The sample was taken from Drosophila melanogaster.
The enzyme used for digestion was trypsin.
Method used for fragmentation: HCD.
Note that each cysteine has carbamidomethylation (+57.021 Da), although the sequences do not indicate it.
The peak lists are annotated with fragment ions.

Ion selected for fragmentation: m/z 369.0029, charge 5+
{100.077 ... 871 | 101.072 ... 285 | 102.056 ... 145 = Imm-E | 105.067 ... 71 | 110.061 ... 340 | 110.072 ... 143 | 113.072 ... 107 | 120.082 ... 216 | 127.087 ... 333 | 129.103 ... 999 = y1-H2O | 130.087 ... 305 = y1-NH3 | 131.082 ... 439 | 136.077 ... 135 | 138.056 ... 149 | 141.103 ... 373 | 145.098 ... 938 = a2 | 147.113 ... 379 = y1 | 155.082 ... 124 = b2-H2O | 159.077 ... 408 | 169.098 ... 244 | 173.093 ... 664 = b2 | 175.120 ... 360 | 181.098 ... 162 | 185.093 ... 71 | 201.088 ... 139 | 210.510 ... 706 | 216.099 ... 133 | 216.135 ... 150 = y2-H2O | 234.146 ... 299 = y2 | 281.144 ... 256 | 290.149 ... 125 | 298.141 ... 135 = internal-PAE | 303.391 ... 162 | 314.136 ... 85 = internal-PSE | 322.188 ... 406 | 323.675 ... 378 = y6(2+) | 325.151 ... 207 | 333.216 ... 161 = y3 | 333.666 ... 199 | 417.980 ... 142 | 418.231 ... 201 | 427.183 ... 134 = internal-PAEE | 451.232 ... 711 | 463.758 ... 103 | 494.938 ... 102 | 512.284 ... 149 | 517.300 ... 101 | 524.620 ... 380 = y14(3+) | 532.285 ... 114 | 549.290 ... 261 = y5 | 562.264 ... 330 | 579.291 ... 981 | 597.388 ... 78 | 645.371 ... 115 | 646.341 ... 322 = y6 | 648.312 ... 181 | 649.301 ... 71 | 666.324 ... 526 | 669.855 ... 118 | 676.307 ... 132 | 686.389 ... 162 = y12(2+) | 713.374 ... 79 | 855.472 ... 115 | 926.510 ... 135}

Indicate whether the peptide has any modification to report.
No, none to report.

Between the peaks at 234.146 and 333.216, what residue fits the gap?
The two peaks differ by 99.070; this matches valine (V), residue mass 99.068.

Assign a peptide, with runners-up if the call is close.
ATPAEEKRPSKPSEVSK - near certain

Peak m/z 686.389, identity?
The identity of the m/z 686.389 peak is y12(2+): the last 12 residues (EKRPSKPSEVSK), charge 2+.

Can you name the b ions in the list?
b2.

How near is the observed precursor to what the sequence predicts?
From the calculated m/z, 369.0011, an error of +4.9 ppm follows.